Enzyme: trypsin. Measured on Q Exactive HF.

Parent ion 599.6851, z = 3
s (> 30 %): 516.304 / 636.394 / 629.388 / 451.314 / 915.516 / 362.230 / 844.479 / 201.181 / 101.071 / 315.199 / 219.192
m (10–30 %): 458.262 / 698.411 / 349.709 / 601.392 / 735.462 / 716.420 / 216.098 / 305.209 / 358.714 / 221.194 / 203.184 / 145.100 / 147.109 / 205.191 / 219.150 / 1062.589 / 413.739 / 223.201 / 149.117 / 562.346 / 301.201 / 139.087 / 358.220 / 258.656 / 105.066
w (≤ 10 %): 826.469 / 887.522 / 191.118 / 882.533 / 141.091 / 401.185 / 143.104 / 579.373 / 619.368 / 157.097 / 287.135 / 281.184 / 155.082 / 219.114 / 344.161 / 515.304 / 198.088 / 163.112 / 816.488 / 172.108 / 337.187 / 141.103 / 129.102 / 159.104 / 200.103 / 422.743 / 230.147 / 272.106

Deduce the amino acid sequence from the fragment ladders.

The precursor m/z of 599.6851 at charge 3+ translates to a neutral mass of 1796.033 Da.

y ions: C-terminus first, starting mass water plus a proton (19.018):
y1 451.314: +432.296 = K(+304.21)
y2 579.373: +128.059 = Q
y3 636.394: +57.021 = G
y4 735.462: +99.068 = V
y5 882.533: +147.071 = F
Going from the last y ion to the whole peptide (MH+): 914.51 = an unresolved gap

b ladder (N-terminus first), start = proton (1.007):
b1 362.230: +361.223 = G with the terminal +304.21
b3 516.304: +154.074 = maybe G + P; order not shown
b4 629.388: +113.084 = L/I
b5 716.420: +87.032 = S
b6 844.479: +128.059 = Q
b7 915.516: +71.037 = A
b8 1062.589: +147.073 = F

Partial sequence: [iTRAQ8plex]-G<gap 154.074>LSQAFVGQK[iTRAQ8plex]. I and L are not distinguished.

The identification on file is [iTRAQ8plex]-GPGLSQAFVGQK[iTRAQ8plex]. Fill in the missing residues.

154.074: PG, 154.074 by calculation
Total: 1796.041 Da calculated, 1796.033 Da from the precursor.

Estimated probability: 99%
Marked peaks: 451.31: y1 +K[iTRAQ8plex] | 579.37: y2 +Q | 636.39: y3 +G | 735.46: y4 +V | 882.53: y5 +F | 362.23: b1 +[iTRAQ8plex]-G | 516.30: b3 +PG | 629.39: b4 +L | 716.42: b5 +S | 844.48: b6 +Q | 915.52: b7 +A | 1062.59: b8 +F | 562.35: y2-NH3 | 619.37: y3-NH3 | 698.41: b5-H2O | 826.47: b6-H2O | 601.39: a4 | 816.49: a6 | 887.52: a7 | 129.10: int. VG-CO | 155.08: int. PG | 157.10: int. VG | 172.11: int. QA-CO | 191.12: int. AF-CO | 198.09: int. SQ-H2O | 200.10: int. QA | 216.10: int. SQ | 219.11: int. AF | 287.14: int. SQA | 101.07: Imm-Q | 305.21: tag ion